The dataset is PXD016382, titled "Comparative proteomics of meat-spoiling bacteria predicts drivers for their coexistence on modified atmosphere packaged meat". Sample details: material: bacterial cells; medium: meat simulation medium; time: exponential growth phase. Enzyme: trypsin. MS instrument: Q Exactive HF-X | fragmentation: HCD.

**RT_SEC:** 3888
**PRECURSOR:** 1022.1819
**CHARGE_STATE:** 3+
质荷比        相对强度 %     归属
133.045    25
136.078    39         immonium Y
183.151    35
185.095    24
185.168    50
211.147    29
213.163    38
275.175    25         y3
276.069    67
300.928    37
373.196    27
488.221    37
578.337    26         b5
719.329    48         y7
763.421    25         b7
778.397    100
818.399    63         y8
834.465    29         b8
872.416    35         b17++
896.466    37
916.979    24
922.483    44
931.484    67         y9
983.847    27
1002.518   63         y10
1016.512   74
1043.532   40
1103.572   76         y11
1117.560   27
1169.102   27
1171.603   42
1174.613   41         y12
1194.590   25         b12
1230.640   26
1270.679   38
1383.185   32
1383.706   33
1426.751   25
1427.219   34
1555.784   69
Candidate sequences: {"DHLLVNAAGSSEISYADFATALVDEAEAGK": "good, 90%"}
Molecular formula: C133H206N34O49; Calculated monoisotopic mass: 3063.4673 Da; Error: +18.5 ppm; Measured neutral mass: 3063.524 Da